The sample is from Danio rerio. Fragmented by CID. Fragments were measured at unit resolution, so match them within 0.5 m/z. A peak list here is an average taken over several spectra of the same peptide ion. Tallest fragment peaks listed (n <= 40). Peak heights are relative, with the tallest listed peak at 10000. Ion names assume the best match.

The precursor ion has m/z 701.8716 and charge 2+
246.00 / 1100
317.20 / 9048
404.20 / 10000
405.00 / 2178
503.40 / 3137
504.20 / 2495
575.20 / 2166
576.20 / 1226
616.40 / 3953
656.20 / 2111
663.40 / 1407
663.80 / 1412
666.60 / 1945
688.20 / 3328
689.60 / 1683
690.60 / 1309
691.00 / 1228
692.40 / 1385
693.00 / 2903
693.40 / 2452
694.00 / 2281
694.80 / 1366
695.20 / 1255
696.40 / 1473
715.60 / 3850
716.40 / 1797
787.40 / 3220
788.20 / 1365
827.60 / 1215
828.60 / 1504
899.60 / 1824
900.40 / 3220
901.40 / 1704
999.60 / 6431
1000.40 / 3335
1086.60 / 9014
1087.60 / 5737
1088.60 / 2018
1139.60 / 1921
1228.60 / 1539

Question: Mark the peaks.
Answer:
m/z 404.20: y(4)
m/z 317.20: y(3)
m/z 1086.60: b(10)
m/z 999.60: b(9)
m/z 1087.60: b(10) M+1
m/z 616.40: y(6)
m/z 715.60: y(7)
m/z 1000.40: b(9) M+1
m/z 688.20: b(6)
m/z 787.40: b(7)
m/z 900.40: b(8)
m/z 503.40: y(5)
m/z 693.00: precursor-H2O^2
m/z 504.20: b(4)
m/z 575.20: b(5)
m/z 1139.60: b(11)-H2O
m/z 899.60: y(9)
m/z 716.40: y(7) M+1
m/z 901.40: b(8) M+1
m/z 1228.60: b(12)
m/z 828.60: y(8)

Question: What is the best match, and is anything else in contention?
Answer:
- [Acetyl]-MNTDAIVIVSAAR - very high, 99%

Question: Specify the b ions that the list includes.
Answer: b4, b5, b6, b7, b8, b9, b10 and b12.